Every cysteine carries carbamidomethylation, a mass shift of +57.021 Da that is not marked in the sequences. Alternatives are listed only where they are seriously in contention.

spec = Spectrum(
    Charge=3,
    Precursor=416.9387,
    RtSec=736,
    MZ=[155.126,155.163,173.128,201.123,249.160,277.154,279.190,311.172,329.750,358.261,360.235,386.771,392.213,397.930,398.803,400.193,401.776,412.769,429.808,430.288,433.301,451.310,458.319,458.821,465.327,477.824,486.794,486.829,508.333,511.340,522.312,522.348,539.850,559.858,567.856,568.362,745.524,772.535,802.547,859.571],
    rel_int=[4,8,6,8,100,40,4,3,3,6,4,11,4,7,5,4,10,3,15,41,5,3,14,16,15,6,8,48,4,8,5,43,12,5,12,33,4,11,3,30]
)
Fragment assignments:
* 173.128 = int(LS-CO)
* 201.123 = int(LS)
* 249.160 = a2
* 277.154 = b2
* 386.771 = y6 2+
* 430.288 = y7 2+
* 477.824 = y8-H2O 2+
* 486.829 = y8 2+
* 568.362 = y9 2+
* 772.535 = y6
* 859.571 = y7
Candidate peptides:
  LYLSK[Label:2H(4)]EDLK[Label:2H(4)]K[Label:2H(4)]	speculative
Measured neutral mass: 1247.794 Da

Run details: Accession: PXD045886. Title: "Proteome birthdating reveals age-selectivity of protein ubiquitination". The sample comes from Homo sapiens. Sample conditions: treatment: vehicle (DMSO). Cleaved with trypsin. How were the spectra acquired? On Orbitrap Fusion Lumos, using HCD.